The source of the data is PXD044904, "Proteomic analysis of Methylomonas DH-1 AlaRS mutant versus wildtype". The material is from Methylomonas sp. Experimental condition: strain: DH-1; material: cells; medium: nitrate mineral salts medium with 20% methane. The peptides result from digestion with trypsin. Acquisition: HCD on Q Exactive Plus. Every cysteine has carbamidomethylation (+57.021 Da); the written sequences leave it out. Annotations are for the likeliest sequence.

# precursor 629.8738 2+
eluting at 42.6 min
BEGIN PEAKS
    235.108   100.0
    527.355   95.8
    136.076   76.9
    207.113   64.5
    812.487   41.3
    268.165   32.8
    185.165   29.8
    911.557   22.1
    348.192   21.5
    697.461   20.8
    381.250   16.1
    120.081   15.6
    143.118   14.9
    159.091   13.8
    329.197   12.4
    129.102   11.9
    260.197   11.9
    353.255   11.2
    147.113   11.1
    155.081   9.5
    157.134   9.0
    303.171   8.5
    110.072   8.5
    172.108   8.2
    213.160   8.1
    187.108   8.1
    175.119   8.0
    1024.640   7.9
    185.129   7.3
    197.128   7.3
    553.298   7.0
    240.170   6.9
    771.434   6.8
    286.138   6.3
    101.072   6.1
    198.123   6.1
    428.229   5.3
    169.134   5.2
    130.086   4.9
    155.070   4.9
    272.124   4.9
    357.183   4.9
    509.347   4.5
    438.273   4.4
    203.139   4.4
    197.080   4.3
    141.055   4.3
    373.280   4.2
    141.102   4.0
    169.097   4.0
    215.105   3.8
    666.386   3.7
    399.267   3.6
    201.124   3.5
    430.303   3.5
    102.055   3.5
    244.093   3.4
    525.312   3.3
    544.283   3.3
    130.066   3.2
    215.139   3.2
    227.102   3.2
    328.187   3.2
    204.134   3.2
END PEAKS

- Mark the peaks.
  129.102 y(1)-H2O, 130.086 y(1)-NH3, 136.076 Y immonium, 147.113 y(1), 155.081 PG internal, 157.134 AL-CO internal, 185.129 AL internal, 185.165 LV-CO internal, 187.108 VD-CO internal, 207.113 a(2), 213.160 LV internal, 215.105 VD internal, 235.108 b(2), 260.197 y(2), 268.165 GLP internal, 272.124 VDG internal, 286.138 DGL internal, 328.187 LVD internal, 348.192 b(3), 373.280 y(3), 381.250 LPGL internal, 430.303 y(4), 527.355 y(5), 697.461 y(7), 812.487 y(8), 911.557 y(9), 1024.640 y(10)

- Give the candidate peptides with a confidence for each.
  YALVDGLPGLLK
Confidence in the match: 99%
Lower-ranked matches: none in contention

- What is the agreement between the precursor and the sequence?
  m/z calculated: 629.8739. Resulting error: -0.2 ppm.